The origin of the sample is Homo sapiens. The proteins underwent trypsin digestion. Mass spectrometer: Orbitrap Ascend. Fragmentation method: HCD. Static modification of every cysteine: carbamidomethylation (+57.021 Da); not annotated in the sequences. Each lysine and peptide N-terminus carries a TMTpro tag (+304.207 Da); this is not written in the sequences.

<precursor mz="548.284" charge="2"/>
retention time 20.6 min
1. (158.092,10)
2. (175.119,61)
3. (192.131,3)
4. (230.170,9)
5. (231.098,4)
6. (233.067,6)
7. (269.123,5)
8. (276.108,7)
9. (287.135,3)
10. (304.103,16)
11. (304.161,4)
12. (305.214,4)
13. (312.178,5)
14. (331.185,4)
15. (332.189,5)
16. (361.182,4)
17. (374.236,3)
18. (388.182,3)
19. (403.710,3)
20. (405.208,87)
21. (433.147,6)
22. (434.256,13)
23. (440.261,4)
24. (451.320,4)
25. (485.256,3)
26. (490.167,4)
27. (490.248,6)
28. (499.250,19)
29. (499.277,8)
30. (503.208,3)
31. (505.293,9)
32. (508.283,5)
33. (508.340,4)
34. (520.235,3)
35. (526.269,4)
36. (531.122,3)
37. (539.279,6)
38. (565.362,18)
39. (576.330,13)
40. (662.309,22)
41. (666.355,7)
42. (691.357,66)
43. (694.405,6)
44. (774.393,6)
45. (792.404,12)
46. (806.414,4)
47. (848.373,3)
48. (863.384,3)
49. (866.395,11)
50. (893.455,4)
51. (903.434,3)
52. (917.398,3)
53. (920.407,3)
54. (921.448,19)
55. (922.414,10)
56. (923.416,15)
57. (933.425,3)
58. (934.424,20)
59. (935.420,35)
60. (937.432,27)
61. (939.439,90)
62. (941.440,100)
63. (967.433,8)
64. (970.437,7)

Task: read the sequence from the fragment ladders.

Converting the precursor at m/z 548.284 (2+) to neutral mass gives 1094.553 Da.

y series (read from the C-terminus; start 19.018, water plus a proton):
y1 175.119: +156.101 = R
y2 304.161: +129.042 = E
y3 405.208: +101.047 = T
y4 520.235: +115.027 = D
y6 662.309: +142.074 = tentatively A + A
Subtracting the last y ion from MH+: 433.25 = E with the terminal +304.21

The b series is read from the N-terminus and starts from a proton (1.007):
b1 434.256: +433.249 = E with the terminal +304.21
b2 505.293: +71.037 = A
b3 576.330: +71.037 = A
b4 691.357: +115.027 = D
b5 792.404: +101.047 = T
b6 921.448: +129.044 = E
Delta (MH+ - H2O - last b): 156.10 = R

The peptide assignment is EAADTER, for which the calculated mass is 1094.553 Da.

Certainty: almost certain, 99%
Identified fragments: 158.092 is y(1)-NH3+, 175.119 is y(1)+, 287.135 is y(2)-NH3+, 304.161 is y(2)+, 305.214 is whole tag, 388.182 is y(3)-NH3+, 405.208 is y(3)+, 434.256 is b(1)+, 503.208 is y(4)-NH3+, 505.293 is b(2)+, 520.235 is y(4)+, 539.279 is precursor-H2O++, 576.330 is b(3)+, 662.309 is y(6)+, 691.357 is b(4)+, 774.393 is b(5)-H2O+, 792.404 is b(5)+, 893.455 is a(6)+, 903.434 is b(6)-H2O+, 921.448 is b(6)+